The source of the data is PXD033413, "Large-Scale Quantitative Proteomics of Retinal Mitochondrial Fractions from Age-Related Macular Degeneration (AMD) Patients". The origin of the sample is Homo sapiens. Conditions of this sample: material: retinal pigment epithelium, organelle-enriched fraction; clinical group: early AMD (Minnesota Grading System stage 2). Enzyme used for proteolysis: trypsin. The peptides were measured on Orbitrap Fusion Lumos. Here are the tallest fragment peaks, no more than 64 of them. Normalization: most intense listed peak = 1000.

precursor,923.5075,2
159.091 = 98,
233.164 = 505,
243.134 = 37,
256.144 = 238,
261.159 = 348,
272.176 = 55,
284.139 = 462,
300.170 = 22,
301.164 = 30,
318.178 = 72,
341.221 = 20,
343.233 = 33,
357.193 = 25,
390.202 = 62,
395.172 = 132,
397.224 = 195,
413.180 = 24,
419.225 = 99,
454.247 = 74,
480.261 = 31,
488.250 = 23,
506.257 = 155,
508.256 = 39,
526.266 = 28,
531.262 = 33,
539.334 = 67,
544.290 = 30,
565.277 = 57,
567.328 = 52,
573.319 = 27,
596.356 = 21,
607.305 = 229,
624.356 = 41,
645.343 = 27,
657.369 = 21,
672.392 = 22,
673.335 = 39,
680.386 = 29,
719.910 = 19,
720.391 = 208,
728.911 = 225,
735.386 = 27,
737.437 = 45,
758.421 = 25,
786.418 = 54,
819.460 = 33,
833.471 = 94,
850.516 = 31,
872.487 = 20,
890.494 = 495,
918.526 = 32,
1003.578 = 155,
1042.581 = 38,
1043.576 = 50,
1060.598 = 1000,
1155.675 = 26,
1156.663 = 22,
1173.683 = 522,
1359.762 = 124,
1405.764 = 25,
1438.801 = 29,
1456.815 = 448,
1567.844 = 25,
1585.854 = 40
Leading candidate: FLEPWLGLGLLTSTGNK
Confidence: 99%
Chemical formula: C87H136N20O24; Theoretical neutral mass: 1845.0036 Da; Mass error: -1.7 ppm; Intensity explained: 91%; Bonds covered: 14 of 16; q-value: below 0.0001; Source protein: Cytochrome P450 4V2 (CYP4V2, Q6ZWL3); Position in protein: 126-142; Taxon: Homo sapiens; Precursor neutral mass: 1845.000 Da; Residues whose order the peaks leave open: F1-L2, N16-K17
What each peak is: y11 1060.598; y12 1173.683; a2 233.164; y9 890.494; internal PW 284.139; y14 1456.815; b2 261.159; internal PW-CO 256.144; y6 607.305; y14++ 728.911; y7 720.391; internal PWL 397.224; y5 506.257; y10 1003.578; internal EPW-H2O 395.172; y13 1359.762; y4 419.225; immonium W 159.091; y8 833.471; internal PWLG 454.247; y3 318.178; b3 390.202; internal WL-CO 272.176; b6 786.418; internal PWLGL 567.328; y11-NH3 1043.576; b15 1585.854; b5 673.335; y11-H2O 1042.581; internal LE 243.134; y14-H2O 1438.801; y13++ 680.386; internal LEPW 526.266; a5 645.343; y12-H2O 1155.675; a6 758.421; internal WLG 357.193; b15-H2O 1567.844; internal EPW 413.180; y5-H2O 488.250; internal WL 300.170; y12-NH3 1156.663; internal LGLG 341.221; y9-H2O 872.487; y14-H2O++ 719.910
Probable second peptide in the scan: FKPSYVHSFGLTPNYIVFVETPVK [z=3] - y3 343.233; y6 672.392; y7 819.460; y8 918.526; y12 1405.764